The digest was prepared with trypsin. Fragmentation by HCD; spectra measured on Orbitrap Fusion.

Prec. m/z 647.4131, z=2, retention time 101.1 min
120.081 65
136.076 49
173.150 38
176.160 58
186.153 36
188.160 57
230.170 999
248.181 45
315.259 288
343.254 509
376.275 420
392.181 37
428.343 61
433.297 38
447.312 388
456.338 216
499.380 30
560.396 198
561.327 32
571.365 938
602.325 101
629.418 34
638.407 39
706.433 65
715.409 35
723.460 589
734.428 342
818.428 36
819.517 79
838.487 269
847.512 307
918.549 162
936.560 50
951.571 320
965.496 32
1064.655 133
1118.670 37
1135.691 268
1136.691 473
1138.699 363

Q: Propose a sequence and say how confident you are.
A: [TMT6plex]-LLDYLAK[TMT6plex]
Confidence: very strong, 99%

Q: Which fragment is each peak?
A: 136.076 immonium Y; 230.170 tag ion; 315.259 a1; 343.254 b1; 376.275 y1; 392.181 internal-LDY; 428.343 a2; 447.312 y2; 456.338 b2; 560.396 y3; 571.365 b3; 638.407 precursor-H2O 2+; 706.433 y4-NH3; 723.460 y4; 734.428 b4; 819.517 a5; 838.487 y5; 847.512 b5; 918.549 b6; 951.571 y6

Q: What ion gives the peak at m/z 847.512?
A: At m/z 847.512: b5, corresponding to the first 5 residues (LLDYL), charge 1+.